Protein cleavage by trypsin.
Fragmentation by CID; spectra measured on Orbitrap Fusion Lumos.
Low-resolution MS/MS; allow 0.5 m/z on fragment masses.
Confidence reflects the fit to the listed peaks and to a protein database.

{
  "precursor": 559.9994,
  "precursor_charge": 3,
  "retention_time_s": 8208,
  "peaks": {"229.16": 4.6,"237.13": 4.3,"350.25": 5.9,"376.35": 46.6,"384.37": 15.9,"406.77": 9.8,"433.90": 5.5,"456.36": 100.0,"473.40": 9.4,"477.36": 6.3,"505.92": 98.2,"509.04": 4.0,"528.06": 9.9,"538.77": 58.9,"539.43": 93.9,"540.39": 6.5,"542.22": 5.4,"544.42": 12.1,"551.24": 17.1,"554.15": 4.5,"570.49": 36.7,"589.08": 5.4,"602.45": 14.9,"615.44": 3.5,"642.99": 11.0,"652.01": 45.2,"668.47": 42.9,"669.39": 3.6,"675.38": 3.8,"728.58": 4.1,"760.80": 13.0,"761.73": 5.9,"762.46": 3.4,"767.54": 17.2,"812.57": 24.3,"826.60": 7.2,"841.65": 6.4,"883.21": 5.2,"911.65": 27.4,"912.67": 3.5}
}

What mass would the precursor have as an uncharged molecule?
Subtract 1.00728 from the m/z and multiply the result by 3: 1676.976 Da.

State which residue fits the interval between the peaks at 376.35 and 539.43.
Observed 163.08, residue mass 163.06, matched to tyrosine (Y).

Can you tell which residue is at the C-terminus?
The residue is lysine (K).

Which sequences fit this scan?
[TMT6plex]-SADVPLVVEYK[TMT6plex] [secure]

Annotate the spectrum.
b5²⁺ = 350.25 | y1 = 376.35 | y4²⁺ = 384.37 | b6²⁺ = 406.77 | y5²⁺ = 433.90 | b7²⁺ = 456.36 | b8²⁺ = 505.92 | y7²⁺ = 538.77 | y2 = 539.43 | y2 13C = 540.39 | precursor-H2O³⁺ = 554.15 | b9²⁺ = 570.49 | b4 = 602.45 | b10-H2O²⁺ = 642.99 | b10²⁺ = 652.01 | y3 = 668.47 | y3 13C = 669.39 | y4 = 767.54 | b6 = 812.57 | b7 = 911.65 | b7 13C = 912.67

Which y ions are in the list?
y1, y2, y3, y4, y5 and y7.

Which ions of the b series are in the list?
b4, b5, b6, b7, b8, b9 and b10.

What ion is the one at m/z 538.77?
It is y7²⁺ at m/z 538.77: the last 7 residues (PLVVEYK), charge 2+.